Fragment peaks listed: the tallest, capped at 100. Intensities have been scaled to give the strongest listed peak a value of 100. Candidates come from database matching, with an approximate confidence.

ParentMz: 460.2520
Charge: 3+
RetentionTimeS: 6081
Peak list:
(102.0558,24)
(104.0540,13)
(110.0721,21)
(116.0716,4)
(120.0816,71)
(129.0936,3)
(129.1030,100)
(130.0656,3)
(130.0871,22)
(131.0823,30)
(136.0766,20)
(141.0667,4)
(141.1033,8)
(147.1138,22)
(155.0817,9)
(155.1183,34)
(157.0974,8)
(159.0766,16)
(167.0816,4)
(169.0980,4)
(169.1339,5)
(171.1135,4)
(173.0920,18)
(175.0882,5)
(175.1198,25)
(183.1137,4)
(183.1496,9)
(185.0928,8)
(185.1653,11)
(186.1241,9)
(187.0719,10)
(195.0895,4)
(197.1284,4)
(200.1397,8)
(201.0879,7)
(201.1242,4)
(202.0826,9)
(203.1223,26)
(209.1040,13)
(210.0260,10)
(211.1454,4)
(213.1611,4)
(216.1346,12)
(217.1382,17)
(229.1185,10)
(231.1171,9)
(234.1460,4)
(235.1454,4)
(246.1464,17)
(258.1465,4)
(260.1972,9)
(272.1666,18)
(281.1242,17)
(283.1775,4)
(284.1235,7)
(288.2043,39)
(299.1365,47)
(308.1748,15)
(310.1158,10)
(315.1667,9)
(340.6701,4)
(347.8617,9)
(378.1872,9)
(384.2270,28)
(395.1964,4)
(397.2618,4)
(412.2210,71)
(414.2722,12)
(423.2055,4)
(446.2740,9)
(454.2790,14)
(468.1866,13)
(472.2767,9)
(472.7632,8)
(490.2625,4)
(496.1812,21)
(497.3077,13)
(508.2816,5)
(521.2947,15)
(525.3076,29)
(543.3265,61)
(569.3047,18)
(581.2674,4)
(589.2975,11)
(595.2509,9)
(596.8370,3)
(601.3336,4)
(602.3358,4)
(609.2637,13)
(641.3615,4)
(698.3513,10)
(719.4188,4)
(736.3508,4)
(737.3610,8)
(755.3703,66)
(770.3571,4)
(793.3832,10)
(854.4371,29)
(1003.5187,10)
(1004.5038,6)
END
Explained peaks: 147.11 [y1], 260.20 [y2], 397.26 [y3], 454.28 [y4], 569.30 [y5], 698.35 [y6], 755.37 [y7], 378.19 [y7++], 854.44 [y8], 185.09 [b2], 299.14 [b3], 412.22 [b4], 525.31 [b5], 129.10 [y1-H2O], 130.09 [y1-NH3], 340.67 [y6-H2O++], 737.36 [y7-H2O], 167.08 [b2-H2O], 281.12 [b3-H2O], 395.20 [b4-NH3], 508.28 [b5-NH3], 157.10 [a2], 384.23 [a4], 497.31 [a5], 308.17 [int. GHI], 310.12 [int. DGH], 315.17 [int. SNL], 102.06 [E immonium], 110.07 [H immonium]
Match: PSNLLVGEDGHIK (confident)
Mods: none | Molecular formula: C60H99N17O20 | Calculated mass: 1377.7252 Da | Mass error: +6.5 ppm | Intensity explained: 44% | Backbone bonds with an ion: 11 of 12 | Organism: Homo sapiens

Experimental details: Source species: Homo sapiens. Conditions of this sample: material: cell line; strain: TYKNU. Proteolysis was carried out with trypsin. Fragmentation = HCD.